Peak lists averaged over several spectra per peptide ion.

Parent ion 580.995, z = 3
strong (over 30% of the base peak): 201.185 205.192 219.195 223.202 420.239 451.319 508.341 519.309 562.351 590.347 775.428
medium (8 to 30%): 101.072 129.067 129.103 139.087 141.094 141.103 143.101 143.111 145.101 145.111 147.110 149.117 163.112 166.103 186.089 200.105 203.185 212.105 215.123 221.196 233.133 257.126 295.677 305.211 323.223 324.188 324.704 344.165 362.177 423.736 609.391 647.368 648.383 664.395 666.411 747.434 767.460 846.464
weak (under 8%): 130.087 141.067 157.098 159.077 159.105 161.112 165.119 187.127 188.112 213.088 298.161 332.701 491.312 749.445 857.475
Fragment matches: 101.072 (Q immonium) | 257.126 (int(AGQ)) | 305.211 (intact tag) | 324.704 (y4-H2O^2) | 420.239 (b1) | 451.319 (y1) | 491.312 (a2) | 508.341 (y2) | 519.309 (b2) | 562.351 (a3) | 590.347 (b3) | 609.391 (y3) | 647.368 (b4) | 666.411 (y4) | 747.434 (a5) | 749.445 (y5-H2O) | 767.460 (y5) | 775.428 (b5) | 846.464 (b6)
First choice: [iTRAQ8plex]-DVAGQAQTGTGK[iTRAQ8plex]
Confidence in the match: 99%
Alternatives: n/a
Elemental formula: C59[13C]14H125N21[15N]2O25
Calculated monoisotopic mass: 1739.9627 Da
Explained intensity: 42%
From protein: ATP-dependent RNA helicase RhlB (rhlB, P0A8J8)
Protein positions: 48-59
Residues the ladder does not order: none

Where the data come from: Sample source (organism): Escherichia coli. Fragmentation by HCD.